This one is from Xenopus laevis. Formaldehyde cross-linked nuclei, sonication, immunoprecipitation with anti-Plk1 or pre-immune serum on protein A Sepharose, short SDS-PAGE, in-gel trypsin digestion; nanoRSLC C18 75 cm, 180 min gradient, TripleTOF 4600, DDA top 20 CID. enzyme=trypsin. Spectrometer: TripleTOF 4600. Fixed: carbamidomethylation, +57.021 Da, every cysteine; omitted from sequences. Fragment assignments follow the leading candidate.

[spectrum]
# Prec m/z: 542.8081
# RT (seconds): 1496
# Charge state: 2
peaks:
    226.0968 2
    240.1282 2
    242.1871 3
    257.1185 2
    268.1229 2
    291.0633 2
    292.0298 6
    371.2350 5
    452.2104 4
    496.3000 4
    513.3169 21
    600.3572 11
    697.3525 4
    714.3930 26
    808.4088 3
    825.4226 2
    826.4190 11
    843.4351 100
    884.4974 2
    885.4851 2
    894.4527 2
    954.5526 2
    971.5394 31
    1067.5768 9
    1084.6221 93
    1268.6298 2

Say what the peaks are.
513.3169: y5
600.3572: y6
714.3930: y7
843.4351: y8
971.5394: y9
242.1871: b2
371.2350: b3
825.4226: y8-H2O
826.4190: y8-NH3
1084.6221: prec

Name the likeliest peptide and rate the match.
- IKENSPGLAR - 99%

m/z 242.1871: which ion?
The signal at m/z 242.1871 is annotated b2: the first 2 residues (IK), charge 1+.

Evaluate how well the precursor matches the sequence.
That is an error of -1.9 ppm, since the calculated m/z is 542.8091.

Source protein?
Sidoreflexin (sfxn1.L, Q0IHC3), residues 306 to 315.